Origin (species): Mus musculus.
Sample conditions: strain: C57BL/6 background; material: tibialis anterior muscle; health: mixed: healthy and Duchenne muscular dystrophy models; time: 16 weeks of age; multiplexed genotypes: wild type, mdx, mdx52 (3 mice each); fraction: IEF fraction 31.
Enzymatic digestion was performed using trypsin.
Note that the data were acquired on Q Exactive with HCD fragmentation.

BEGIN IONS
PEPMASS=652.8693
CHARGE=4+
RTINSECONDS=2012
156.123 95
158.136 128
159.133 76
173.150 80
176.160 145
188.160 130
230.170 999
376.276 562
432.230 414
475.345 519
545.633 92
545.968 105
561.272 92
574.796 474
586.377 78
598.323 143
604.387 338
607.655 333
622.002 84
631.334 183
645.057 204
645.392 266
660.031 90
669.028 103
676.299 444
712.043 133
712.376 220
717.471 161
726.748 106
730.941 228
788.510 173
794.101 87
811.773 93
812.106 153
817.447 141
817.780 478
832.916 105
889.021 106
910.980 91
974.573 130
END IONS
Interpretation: [TMT6plex]-SDEDK[TMT6plex]DK[TMT6plex]EGEALEVK[TMT6plex]
P(correct): 99%
Modifications: a TMT 6/10/11-plex tag on the N-terminus, a TMT 6/10/11-plex tag on K5, a TMT 6/10/11-plex tag on K7 and a TMT 6/10/11-plex tag on K15
Precursor mass error: +2.5 ppm
Matched intensity: 74%
Cleavages seen: 10 of 14
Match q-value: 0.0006
Stretches of unproven order: S1-D2, K5-D6, K7-E8, G9-E10
Interpreted peaks: cleaved tag 230.170, y1 376.276, b2 432.230, y2 475.345, b8³⁺ 545.633, b8³⁺+i 545.968, b3 561.272, b6²⁺ 574.796, y3-H2O 586.377, y3 604.387, b10³⁺ 607.655, b11³⁺ 631.334, y11³⁺ 645.057, y11³⁺+i 645.392, b12³⁺ 669.028, b4 676.299, b13³⁺ 712.043, b13³⁺+i 712.376, y4 717.471, y9²⁺ 730.941, y5 788.510, b10²⁺ 910.980, y7 974.573